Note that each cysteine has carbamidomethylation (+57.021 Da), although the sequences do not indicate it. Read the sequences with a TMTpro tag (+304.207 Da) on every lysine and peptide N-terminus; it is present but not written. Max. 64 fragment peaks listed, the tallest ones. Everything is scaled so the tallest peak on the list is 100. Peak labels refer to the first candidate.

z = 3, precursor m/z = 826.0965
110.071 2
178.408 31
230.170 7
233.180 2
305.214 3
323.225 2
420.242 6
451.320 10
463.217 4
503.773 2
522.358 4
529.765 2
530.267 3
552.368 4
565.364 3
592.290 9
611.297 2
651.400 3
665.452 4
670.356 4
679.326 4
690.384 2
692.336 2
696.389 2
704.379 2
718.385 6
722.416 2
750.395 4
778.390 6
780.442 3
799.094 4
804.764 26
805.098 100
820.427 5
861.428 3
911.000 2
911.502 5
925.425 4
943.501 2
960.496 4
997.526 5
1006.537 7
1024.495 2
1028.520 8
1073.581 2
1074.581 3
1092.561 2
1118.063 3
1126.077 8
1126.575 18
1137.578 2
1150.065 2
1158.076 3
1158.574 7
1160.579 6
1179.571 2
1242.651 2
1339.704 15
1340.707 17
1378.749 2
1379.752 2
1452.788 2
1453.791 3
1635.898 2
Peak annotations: 451.32 [y1+ +K]; 522.36 [y2+ +A]; 651.40 [y3+ +E]; 780.44 [y4+ +E]; 1028.52 [y6+ +PE[+21.9819]]; 1242.65 [y8+ +TI]; 1339.70 [y9+ +P]; 670.36 [y9++]; 1452.79 [y10+ +L]; 420.24 [b1+ +D]; 592.29 [b3+ +GD]; 679.33 [b4+ +S]; 778.39 [b5+ +V]; 925.43 [b6+ +M[+15.9949]]; 1024.50 [b7+ +V]; 1137.58 [b8+ +L]; 718.39 [y10-NH3++]; 861.43 [b6-CH4SO+]; 960.50 [b7-CH4SO+]; 1073.58 [b8-CH4SO+]; 750.40 [a5+]; 804.76 [prec-CH4SO+++]; 820.43 [prec-NH3+++]; 463.22 [int TIPE[+21.9819]]; 305.21 [tag ion]; 1074.58 [b8-CH4SO+ isotope]; 1340.71 [y9+ isotope]; 1453.79 [y10+ isotope]
Proposed sequence: DGDSVM[+15.9949]VLPTIPEEEAK with a sodium ion in place of a proton (+21.982 Da) (unlocalised) [0.90]
From protein: Peroxiredoxin-6 (PRDX6, P30041) | Protein positions: 183-199 | Protein's organism: Homo sapiens

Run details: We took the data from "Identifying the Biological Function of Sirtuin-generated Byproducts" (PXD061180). Taxon: Homo sapiens. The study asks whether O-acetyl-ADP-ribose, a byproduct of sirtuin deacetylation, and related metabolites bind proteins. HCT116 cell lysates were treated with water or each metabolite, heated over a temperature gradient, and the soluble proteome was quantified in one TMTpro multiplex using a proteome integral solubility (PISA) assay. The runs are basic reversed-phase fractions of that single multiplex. Conditions of this sample: strain: HCT116; material: cell lysate; extract: soluble fraction after 48-58 °C heat gradient; multiplexed treatments: water control, O-acetyl-ADP-ribose, ADP-ribose, nicotinamide, NAD, AMP (1 mM each). The enzyme used for digestion was trypsin. For these measurements the instrument was Orbitrap Fusion Lumos and fragmentation was done by HCD.